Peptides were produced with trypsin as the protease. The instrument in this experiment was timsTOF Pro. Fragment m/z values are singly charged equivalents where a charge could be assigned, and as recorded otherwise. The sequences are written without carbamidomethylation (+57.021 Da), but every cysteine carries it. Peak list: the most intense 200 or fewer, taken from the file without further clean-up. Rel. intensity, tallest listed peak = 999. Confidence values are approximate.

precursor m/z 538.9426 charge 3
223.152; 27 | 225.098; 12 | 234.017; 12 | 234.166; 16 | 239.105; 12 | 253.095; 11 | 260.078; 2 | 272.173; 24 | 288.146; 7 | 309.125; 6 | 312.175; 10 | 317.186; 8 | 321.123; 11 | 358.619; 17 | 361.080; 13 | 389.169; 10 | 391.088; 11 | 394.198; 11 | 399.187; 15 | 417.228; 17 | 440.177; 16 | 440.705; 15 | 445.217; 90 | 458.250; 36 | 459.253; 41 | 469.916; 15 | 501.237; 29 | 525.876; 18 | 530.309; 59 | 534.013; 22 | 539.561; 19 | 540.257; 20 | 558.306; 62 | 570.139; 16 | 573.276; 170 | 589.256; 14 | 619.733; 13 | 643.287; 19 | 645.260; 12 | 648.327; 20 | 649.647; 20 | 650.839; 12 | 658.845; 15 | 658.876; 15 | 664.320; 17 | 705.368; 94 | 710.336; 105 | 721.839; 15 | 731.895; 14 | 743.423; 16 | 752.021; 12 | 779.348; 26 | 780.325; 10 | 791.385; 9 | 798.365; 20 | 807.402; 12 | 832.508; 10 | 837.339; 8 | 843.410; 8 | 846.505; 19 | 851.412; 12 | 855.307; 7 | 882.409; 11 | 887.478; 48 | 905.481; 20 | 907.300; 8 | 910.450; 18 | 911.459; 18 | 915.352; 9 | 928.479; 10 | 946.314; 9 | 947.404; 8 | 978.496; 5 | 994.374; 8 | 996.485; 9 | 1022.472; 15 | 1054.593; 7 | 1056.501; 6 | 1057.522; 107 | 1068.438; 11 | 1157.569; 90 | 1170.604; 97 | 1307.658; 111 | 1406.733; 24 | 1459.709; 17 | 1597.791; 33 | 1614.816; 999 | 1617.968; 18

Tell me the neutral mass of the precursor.
Take the m/z, subtract 1.00728, multiply what remains by 3, and you get 1613.806 Da.

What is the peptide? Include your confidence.
  (pyro)-QPVHIFLSHDWPR: very strong

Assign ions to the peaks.
272.173 = y2, 399.187 = y6++, 445.217 = b4, 458.250 = y3, 530.309 = a5, 558.306 = b5, 573.276 = y4, 705.368 = b6, 710.336 = y5, 779.348 = y6-H2O, 887.478 = b8-H2O, 905.481 = b8, 910.450 = y7, 911.459 = y7 M+1, 1057.522 = y8, 1157.569 = b10, 1170.604 = y9, 1307.658 = y10, 1406.733 = y11, 1614.816 = p